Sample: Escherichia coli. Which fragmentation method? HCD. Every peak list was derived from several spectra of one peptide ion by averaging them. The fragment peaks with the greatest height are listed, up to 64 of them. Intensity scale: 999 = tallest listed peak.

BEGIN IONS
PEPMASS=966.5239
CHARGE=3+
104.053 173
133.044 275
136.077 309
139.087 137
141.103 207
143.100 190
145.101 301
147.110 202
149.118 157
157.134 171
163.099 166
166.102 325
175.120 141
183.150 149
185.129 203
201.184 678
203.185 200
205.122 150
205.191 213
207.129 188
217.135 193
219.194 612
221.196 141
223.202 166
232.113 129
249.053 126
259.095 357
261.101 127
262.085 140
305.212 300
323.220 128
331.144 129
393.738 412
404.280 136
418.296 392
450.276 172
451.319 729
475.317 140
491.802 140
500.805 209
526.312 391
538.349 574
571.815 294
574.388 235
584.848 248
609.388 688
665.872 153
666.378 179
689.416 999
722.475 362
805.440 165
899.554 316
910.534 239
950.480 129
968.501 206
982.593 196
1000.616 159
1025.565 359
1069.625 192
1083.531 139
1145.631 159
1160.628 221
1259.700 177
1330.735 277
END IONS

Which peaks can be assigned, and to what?
451.319 is y1 +K[+304.2054], 538.349 is y2 +S, 609.388 is y3 +A, 722.475 is y4 +I, 910.534 is y6 +GM, 418.296 is b1 +[+304.2054]-L, 475.317 is b2 +G, 574.388 is b3 +V, 689.416 is b4 +D, 899.554 is b6 +PL, 1160.628 is b8 +TC[+57.0215], 1259.700 is b9 +V, 1330.735 is b10 +A, 982.593 is b7-H2O, 331.144 is internal-C[+57.0215]VA, 104.053 is imm(M), 133.044 is imm(C(cam)), 305.212 is whole tag

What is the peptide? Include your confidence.
- [+304.2054]-LGVDPLTC[+57.0215]VALEDSVNGMIASK[+304.2054] (prob. 99%)

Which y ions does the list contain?
y1, y2, y3, y4 and y6.

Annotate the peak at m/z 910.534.
At m/z 910.534: y6, corresponding to the last 6 residues (GMIASK), charge 1+.

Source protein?
Hexitol phosphatase B (hxpB, P77247), residues 161 to 182.